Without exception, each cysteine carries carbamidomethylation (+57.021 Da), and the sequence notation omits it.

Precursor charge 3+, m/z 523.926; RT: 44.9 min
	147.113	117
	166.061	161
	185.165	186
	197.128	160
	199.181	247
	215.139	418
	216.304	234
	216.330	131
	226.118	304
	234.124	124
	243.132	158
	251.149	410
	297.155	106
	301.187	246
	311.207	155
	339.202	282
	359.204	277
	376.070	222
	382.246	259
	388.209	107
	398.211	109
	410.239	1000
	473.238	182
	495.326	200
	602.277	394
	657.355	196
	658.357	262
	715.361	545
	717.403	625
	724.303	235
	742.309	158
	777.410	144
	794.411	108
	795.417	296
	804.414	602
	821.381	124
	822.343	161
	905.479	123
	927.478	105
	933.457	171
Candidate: IHCTQ(deam)TLLEGDGPK, probability 0.95
Modified residues: deamidation on Q5; Elemental formula: C66H108N18O24S; Theoretical neutral mass: 1568.7505 Da; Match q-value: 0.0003; From protein: Cellular retinoic acid-binding protein 1 (CRABP1, P62964); Neutral mass: 1568.756 Da
Ion assignments: 715.36 [y7+], 251.15 [b2+], 602.28 [y6+], 301.19 [y3+], 724.30 [b6-H2O+], 473.24 [y5+], 147.11 [y1+]

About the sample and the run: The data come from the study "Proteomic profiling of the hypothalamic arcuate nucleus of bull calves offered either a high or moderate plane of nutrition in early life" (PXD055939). Taxonomy: Bos taurus. The sample: material: hypothalamic arcuate nucleus. Cleaved with trypsin. Measured on Q Exactive HF (HCD).